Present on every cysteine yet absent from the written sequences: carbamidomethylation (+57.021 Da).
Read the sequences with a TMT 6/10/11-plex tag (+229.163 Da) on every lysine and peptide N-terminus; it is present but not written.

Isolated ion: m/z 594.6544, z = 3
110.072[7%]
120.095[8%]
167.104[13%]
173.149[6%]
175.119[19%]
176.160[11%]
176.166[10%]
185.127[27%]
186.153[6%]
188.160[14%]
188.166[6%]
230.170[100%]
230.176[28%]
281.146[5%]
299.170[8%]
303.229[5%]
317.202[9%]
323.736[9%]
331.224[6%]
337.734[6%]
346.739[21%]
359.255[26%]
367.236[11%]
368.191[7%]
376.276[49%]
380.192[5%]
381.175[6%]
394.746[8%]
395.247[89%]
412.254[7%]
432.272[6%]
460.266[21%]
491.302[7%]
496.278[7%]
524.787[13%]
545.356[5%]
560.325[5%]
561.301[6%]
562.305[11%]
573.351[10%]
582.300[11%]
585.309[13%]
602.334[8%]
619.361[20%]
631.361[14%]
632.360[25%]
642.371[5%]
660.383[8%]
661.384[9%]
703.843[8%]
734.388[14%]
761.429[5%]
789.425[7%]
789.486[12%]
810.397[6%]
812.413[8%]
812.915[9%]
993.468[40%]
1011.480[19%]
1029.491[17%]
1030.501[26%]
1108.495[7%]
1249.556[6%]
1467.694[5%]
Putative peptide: SKN[Deamidated]GSDDQDK
Estimated probability: 99%
Molecular formula: C65[13C]12H127N16[15N]3O28
Calculated monoisotopic mass: 1780.9412 Da
Explained intensity: 43%
Bond coverage: 7 of 9
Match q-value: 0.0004
Species: Homo sapiens
Order taken from the database: G4-D6
Ion assignments: 230.170: tag ion, 317.202: b1, 337.734: b2 2+, 376.276: y1, 395.247: b3 2+, 491.302: y2, 524.787: b6 2+, 582.300: b7 2+, 602.334: y3-NH3, 619.361: y3, 703.843: b9 2+, 734.388: y4, 789.486: b3, 993.468: y7, 1108.495: y8

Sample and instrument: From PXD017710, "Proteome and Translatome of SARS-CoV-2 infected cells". Source organism: Homo sapiens. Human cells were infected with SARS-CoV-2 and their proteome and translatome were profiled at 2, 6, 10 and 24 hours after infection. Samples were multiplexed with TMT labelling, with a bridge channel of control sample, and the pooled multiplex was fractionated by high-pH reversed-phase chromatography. Recorded for this sample: run type: fraction series; material: cells; fraction: 2. Protein digestion was performed with trypsin. Fragmentation was carried out by HCD, with Q Exactive HF as the instrument.